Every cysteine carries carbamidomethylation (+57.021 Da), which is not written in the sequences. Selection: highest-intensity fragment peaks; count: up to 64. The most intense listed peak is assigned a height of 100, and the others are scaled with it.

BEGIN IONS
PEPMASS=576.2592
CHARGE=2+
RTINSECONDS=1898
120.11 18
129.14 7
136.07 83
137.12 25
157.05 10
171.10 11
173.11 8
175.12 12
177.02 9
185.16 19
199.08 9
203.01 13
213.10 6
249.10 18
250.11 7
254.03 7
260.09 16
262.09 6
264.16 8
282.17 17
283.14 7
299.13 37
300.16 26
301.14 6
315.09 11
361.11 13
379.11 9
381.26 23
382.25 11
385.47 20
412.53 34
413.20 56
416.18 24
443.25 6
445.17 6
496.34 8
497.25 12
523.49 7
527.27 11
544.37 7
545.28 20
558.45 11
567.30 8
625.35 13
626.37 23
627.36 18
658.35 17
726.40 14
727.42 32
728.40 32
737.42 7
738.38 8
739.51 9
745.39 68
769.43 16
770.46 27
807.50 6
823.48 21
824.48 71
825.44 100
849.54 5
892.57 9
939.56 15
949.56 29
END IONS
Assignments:
y6: 745.39
y8: 949.56
y3: 416.18
y4: 545.28
b2-H2O: 185.16
Imm-F: 120.11
y5: 658.35
b3: 260.09
b2: 203.01
a2: 175.12
y4-H2O: 527.27
y2: 315.09
y7: 892.57
a4: 379.11
precursor-H2O^2+: 567.30
Candidate: SDGFSIETCK[Label:13C(6)15N(2)] 99%
PTMs: a heavy SILAC label on K10
Formula: C41[13C]6H74N10[15N]2O19S
Theoretical neutral mass: 1150.5056 Da
Precursor mass error: -1.5 ppm
Matched intensity: 23%
Bond coverage: 7 of 9
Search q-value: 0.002
Species: Homo sapiens
Observed mass: 1150.504 Da

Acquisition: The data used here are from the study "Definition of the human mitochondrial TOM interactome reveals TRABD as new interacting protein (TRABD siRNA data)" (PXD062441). Source species: Homo sapiens. The sample: strain: HEK293 Flp-In T-REx; material: whole cell lysate; medium: SILAC DMEM high glucose with 10% dialyzed FBS; time: 72 h after siRNA transfection; silac mix: TRABD siRNA versus non-targeting siRNA. The proteins had been digested by trypsin. Instrument and fragmentation method: Orbitrap Ascend, HCD. Expect fragment mass errors of up to 0.5 m/z.